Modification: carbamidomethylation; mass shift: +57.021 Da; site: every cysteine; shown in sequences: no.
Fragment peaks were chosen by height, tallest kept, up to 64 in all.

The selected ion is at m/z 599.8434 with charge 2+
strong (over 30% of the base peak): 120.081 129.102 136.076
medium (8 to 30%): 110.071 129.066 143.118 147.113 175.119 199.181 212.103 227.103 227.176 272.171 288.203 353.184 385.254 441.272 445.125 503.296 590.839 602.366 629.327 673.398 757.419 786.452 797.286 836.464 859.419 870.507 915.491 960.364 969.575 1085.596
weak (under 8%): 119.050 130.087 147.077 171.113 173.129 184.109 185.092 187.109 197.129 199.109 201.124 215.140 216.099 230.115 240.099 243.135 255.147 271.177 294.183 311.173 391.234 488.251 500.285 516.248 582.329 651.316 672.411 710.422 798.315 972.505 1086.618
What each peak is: y1 175.12 | y2 272.17 | y3 385.25 | y4 500.29 | y5 629.33 | y6 757.42 | y7 870.51 | y8 969.58 | b2 230.12 | y2-NH3 255.15 | b2-H2O 212.10 | b3-H2O 311.17 | p-H2O²⁺ 590.84
Peptide call: QTVIKEDLPR
How sure: 99%
Explained intensity: 22%; Cleavages seen: 8 of 9; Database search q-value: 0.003; Source protein: Laminin subunit alpha-3 (LAMA3, Q16787); Measured neutral mass: 1197.672 Da

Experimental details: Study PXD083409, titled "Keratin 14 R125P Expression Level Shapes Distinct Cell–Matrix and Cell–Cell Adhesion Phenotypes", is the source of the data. The analysed material came from Homo sapiens. Recorded for this sample: material: integrin adhesion complexes from keratinocytes; time: 72 h culture; extract: DTBP-crosslinked integrin adhesion complex isolation, in-gel trypsin digestion. Protease for the digest: trypsin. Source instrument: Q Exactive HF.